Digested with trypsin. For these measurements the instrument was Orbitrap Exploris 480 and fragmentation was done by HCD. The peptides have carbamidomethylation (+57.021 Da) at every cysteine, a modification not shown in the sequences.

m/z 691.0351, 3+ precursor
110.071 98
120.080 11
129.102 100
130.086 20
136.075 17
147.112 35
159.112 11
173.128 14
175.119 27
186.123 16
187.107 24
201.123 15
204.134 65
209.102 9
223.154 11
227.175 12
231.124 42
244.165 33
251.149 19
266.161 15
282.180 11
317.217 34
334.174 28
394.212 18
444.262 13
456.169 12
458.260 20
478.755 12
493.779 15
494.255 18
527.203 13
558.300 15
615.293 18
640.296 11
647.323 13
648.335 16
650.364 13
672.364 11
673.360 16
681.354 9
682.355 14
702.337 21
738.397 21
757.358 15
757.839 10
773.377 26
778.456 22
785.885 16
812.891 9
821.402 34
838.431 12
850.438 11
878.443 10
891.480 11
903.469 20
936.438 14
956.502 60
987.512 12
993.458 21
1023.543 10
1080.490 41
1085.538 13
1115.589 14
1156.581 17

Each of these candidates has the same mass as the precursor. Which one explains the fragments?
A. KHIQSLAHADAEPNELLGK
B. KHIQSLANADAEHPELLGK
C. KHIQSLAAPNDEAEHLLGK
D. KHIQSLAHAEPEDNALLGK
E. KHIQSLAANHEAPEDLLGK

D: KHIQSLAHAEPEDNALLGK.

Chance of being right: 99%
Marked peaks:
110.071  imm(H)
129.102  y1-H2O
130.086  y1-NH3
147.112  y1
159.112  y3²⁺
173.128  int(SL-CO)
186.123  y2-H2O
187.107  y2-NH3
201.123  int(SL)
204.134  y2
209.102  int(AH)
223.154  int(HI-CO)
227.175  int(LL)
251.149  int(HI)
266.161  b2
317.217  y3
456.169  int(PEDN)
458.260  b8²⁺
478.755  y9²⁺
493.779  b9²⁺
558.300  b10²⁺
640.296  int(PEDNAL)
647.323  y12²⁺
648.335  y18³⁺
778.456  b7
785.885  b14²⁺
812.891  b15-NH3²⁺
821.402  b15²⁺
903.469  y17²⁺
956.502  y9
1085.538  y10
1115.589  b10
1156.581  y11